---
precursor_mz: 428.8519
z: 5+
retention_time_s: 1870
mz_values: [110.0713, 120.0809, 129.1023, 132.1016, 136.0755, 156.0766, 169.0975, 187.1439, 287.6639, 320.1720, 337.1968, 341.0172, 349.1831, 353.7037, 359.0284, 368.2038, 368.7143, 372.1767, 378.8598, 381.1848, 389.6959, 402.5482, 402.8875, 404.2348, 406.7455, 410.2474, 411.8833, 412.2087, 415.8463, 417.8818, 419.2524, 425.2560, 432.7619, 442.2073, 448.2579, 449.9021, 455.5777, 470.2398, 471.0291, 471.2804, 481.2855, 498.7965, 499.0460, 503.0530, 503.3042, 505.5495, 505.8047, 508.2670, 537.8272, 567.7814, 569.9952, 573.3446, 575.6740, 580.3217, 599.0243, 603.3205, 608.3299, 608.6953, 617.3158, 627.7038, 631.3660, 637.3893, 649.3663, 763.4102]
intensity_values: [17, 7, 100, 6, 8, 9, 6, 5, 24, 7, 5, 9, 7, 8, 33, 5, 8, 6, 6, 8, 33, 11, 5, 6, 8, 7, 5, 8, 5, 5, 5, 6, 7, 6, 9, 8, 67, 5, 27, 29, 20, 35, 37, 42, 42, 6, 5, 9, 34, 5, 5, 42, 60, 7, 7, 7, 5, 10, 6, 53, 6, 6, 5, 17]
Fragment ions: imm(H) = 110.0713; internal-HKA = 337.1968; y3 = 349.1831; y4 = 448.2579; y8^2 = 481.2855; y9^2 = 537.8272; y10^2 = 573.3446; y15^3 = 575.6740; y16^3 = 608.6953; y17^3 = 627.7038; y11^2 = 637.3893
Proposed peptide: MKGVGTRHKALIRIMVSRS - 99%
Modified residues: none; Molecular formula: C91H166N32O23S2; Mass error: -0.6 ppm; Intensity explained: 26%; Bond coverage: 9 of 18; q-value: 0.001; Protein match: Annexin A1 (ANXA1, P04083); Measured neutral mass: 2139.223 Da; Order not fixed by the main ion series: M1-K2, G5-H8, I12-M15, S17-S19

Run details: Organisms in this study: Escherichia coli and Homo sapiens. Sample details: strain: A549; material: cells. Data were acquired on peptides that had not been treated with a protease. Fragment spectra were generated by HCD and measured on Orbitrap Exploris 480.